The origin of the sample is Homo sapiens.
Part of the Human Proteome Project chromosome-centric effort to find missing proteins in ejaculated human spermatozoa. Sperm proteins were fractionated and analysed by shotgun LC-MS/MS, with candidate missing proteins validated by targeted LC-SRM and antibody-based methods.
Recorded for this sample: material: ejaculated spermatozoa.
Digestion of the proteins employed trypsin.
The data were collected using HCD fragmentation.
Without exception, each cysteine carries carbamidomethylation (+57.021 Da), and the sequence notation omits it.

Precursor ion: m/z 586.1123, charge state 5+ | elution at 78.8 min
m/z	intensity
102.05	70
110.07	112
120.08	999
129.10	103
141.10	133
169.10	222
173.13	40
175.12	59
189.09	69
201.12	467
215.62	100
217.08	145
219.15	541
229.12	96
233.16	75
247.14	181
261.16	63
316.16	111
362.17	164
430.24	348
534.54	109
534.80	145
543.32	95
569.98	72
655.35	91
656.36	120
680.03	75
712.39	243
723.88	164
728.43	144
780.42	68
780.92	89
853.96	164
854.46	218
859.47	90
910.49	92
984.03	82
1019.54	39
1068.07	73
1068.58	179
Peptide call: FVDLSETPAFIFLHELHAMGKLPGTR
How sure: 99%
Monoisotopic mass: 2925.5211 Da
Mass error: +1.4 ppm
Matched intensity: 93%
Backbone bonds with an ion: 15 of 25
Protein: Coiled-coil domain-containing protein 146 (CCDC146, Q8IYE0)
Organism: Homo sapiens
Peak assignments: 102.05 [immonium E] | 110.07 [immonium H] | 120.08 [immonium F] | 141.10 [int(PA-CO)] | 169.10 [int(PA)] | 173.13 [int(LS-CO)] | 175.12 [y1] | 189.09 [int(SE-CO)] | 201.12 [int(LS)] | 215.62 [y4++] | 217.08 [int(SE)] | 219.15 [a2] | 229.12 [int(DL)] | 233.16 [int(FI-CO)] | 247.14 [b2] | 261.16 [int(FI)] | 316.16 [y3-NH3] | 362.17 [b3] | 430.24 [y4] | 543.32 [y5] | 655.35 [y12++] | 656.36 [y17+++] | 680.03 [y18+++] | 712.39 [y19+++] | 723.88 [y13++] | 728.43 [y7] | 780.42 [y14++] | 780.92 [y14++ isotope] | 853.96 [y15++] | 854.46 [y15++ isotope] | 859.47 [y8] | 910.49 [y16++] | 984.03 [y17++] | 1019.54 [y18++] | 1068.07 [y19++] | 1068.58 [y19++ isotope]